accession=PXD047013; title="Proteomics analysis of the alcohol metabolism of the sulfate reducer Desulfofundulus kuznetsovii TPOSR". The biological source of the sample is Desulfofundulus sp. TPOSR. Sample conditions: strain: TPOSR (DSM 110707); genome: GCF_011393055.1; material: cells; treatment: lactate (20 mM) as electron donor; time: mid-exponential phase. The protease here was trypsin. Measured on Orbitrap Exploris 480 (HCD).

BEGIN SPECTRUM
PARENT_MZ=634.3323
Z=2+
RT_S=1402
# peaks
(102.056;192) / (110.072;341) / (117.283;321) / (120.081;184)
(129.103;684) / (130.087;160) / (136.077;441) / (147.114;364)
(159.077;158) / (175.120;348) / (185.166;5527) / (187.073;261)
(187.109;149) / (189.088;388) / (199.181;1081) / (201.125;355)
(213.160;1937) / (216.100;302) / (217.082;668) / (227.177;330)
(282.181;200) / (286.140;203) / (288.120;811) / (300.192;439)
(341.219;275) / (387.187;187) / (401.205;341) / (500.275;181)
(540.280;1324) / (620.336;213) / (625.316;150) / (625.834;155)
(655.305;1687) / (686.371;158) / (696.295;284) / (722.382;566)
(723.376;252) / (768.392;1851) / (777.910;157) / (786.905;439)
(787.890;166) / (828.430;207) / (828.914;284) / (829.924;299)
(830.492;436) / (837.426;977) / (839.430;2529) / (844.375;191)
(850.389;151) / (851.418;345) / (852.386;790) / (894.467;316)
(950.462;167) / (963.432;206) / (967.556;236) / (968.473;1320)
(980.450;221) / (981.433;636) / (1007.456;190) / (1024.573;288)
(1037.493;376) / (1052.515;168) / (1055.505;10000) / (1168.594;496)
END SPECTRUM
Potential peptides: {"VISEALDTTYR": 0.99}
Modified residues: none
Intensity explained: 70%
Bond coverage: 8 of 10
Source protein: Diadenosine tetraphosphate (Ap4A) hydrolase (SAMN02745219_00190, A0A1M6ALH2)
Order taken from the database: T8-Y10
Identified fragments: 102.056 = imm E, 136.077 = imm Y, 175.120 = y1, 185.166 = a2, 189.088 = internal SE-CO, 201.125 = internal IS, 213.160 = b2, 217.082 = internal SE, 282.181 = b3-H2O, 288.120 = internal SEA, 300.192 = b3, 401.205 = internal ISEA, 500.275 = b5, 540.280 = y4, 655.305 = y5, 768.392 = y6, 839.430 = y7, 950.462 = y8-H2O, 968.473 = y8, 1037.493 = y9-H2O, 1055.505 = y9, 1168.594 = y10
Looks chimeric with: LLTEGFNTGHGYIRPPK (3+), giving 147.114 = y1, 227.177 = b2, 341.219 = y3, 830.492 = y7, 967.556 = y8, 1024.573 = y9